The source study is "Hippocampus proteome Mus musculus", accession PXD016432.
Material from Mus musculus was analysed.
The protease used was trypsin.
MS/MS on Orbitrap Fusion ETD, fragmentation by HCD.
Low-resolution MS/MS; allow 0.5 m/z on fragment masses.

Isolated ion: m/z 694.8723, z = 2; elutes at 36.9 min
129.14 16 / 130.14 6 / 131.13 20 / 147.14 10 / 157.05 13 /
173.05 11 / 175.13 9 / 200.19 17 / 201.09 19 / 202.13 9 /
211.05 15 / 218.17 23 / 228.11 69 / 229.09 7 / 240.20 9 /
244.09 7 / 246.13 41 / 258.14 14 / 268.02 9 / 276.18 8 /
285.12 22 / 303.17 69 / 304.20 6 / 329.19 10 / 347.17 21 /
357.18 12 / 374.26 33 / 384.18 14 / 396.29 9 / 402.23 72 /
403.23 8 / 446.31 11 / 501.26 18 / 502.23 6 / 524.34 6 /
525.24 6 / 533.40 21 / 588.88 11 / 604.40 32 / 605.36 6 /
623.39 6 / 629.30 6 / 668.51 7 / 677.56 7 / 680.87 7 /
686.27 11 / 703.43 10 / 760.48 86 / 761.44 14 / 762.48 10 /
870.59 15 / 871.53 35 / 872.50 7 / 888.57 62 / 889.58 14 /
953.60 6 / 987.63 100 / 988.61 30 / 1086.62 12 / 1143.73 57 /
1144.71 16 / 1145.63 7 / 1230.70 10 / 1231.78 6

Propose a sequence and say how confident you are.
(cam)-TSGVVQGVASVAEK (85%)

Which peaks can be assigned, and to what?
987.63 y10 | 760.48 y8 | 402.23 b4 | 303.17 b3 | 228.11 b2-H2O | 888.57 y9 | 1143.73 y12 | 246.13 b2 | 871.53 y9-NH3 | 374.26 a4 | 604.40 y6 | 988.61 y10 13C | 218.17 a2 | 285.12 b3-H2O | 347.17 y3 | 533.40 y5 | 131.13 a1 | 501.26 b5 | 1144.71 y12 13C | 129.14 y1-H2O | 870.59 y9-H2O | 384.18 b4-H2O | 761.44 y8 13C | 258.14 y2-H2O | 889.58 y9 13C | 1086.62 y11 | 446.31 y4 | 147.14 y1 | 703.43 y7 | 1230.70 y13 | 329.19 y3-H2O | 276.18 y2 | 403.23 b4 13C | 872.50 y9-NH3 13C | 668.51 b7-H2O | 605.36 y6 13C | 502.23 b5 13C | 629.30 b6 | 1231.78 y13 13C

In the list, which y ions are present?
y1, y2, y3, y4, y5, y6, y7, y8, y9, y10, y11, y12 and y13.

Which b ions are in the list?
b2, b3, b4, b5 and b6.

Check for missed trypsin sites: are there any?
None.